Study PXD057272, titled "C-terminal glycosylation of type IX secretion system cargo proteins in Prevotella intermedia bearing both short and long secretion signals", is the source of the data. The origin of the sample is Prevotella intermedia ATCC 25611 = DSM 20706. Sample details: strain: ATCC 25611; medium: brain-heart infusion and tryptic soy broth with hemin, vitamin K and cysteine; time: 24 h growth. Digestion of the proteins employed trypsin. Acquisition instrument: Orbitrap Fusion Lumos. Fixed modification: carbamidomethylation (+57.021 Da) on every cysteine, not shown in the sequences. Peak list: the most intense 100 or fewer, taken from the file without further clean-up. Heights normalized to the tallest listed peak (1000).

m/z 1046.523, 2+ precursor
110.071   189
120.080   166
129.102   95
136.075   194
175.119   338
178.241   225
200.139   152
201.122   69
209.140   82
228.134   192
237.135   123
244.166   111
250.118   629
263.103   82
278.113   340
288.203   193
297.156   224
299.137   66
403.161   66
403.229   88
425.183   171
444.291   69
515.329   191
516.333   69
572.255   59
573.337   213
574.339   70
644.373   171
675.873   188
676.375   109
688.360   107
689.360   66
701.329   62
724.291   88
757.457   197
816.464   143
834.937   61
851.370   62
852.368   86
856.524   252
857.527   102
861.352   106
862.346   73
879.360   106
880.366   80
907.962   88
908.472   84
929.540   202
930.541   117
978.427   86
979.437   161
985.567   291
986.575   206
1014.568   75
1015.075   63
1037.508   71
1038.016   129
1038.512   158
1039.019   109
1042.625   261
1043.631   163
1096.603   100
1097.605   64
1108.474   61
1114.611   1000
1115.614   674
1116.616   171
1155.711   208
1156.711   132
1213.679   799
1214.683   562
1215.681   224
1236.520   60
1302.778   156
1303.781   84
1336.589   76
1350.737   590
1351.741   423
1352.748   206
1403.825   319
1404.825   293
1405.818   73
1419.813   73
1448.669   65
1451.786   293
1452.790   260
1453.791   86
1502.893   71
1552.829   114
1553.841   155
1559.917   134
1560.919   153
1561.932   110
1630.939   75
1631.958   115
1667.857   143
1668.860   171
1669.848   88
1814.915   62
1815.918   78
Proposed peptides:
* NYFDTTHVEEVIEQVIR | 99%
Modified residues: none
Elemental formula: C93H142N24O31
Calculated monoisotopic mass: 2091.0273 Da
Bonds covered: 14 of 16
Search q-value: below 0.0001
Matched peaks:
m/z 175.119: y1 +R
m/z 288.203: y2 +I
m/z 515.329: y4 +QV
m/z 644.373: y5 +E
m/z 757.457: y6 +I
m/z 856.524: y7 +V
m/z 985.567: y8 +E
m/z 1114.611: y9 +E
m/z 1213.679: y10 +V
m/z 1350.737: y11 +H
m/z 675.873: y11 2+
m/z 1451.786: y12 +T
m/z 1552.829: y13 +T
m/z 1667.857: y14 +D
m/z 1814.915: y15 +F
m/z 907.962: y15 2+
m/z 278.113: b2 +NY
m/z 425.183: b3 +F
m/z 879.360: b7
m/z 978.427: b8 +V
m/z 1236.520: b10 +EE
m/z 1448.669: b12 +VI
m/z 1096.603: y9-H2O
m/z 724.291: b6-H2O
m/z 861.352: b7-H2O
m/z 250.118: a2
m/z 851.370: a7
m/z 1037.508: p-H2O 2+
m/z 1038.016: p-NH3 2+
m/z 200.139: QV-CO internal
m/z 209.140: HV-CO internal
m/z 228.134: QV internal
m/z 237.135: HV internal
m/z 263.103: FD internal
m/z 110.071: imm(H)
m/z 120.080: imm(F)
m/z 136.075: imm(Y)
m/z 516.333: y4 M+1
m/z 676.375: y11 2+ M+1
m/z 857.527: y7 M+1
m/z 880.366: b7 M+1
m/z 986.575: y8 M+1
m/z 1038.512: p-NH3 2+ M+1
m/z 1039.019: p-NH3 2+ M+2
m/z 1097.605: y9-H2O M+1
m/z 1115.614: y9 M+1
m/z 1116.616: y9 M+2
m/z 1214.683: y10 M+1
m/z 1215.681: y10 M+2
m/z 1351.741: y11 M+1
m/z 1352.748: y11 M+2
m/z 1452.790: y12 M+1
m/z 1453.791: y12 M+2
m/z 1553.841: y13 M+1
m/z 1668.860: y14 M+1
m/z 1815.918: y15 M+1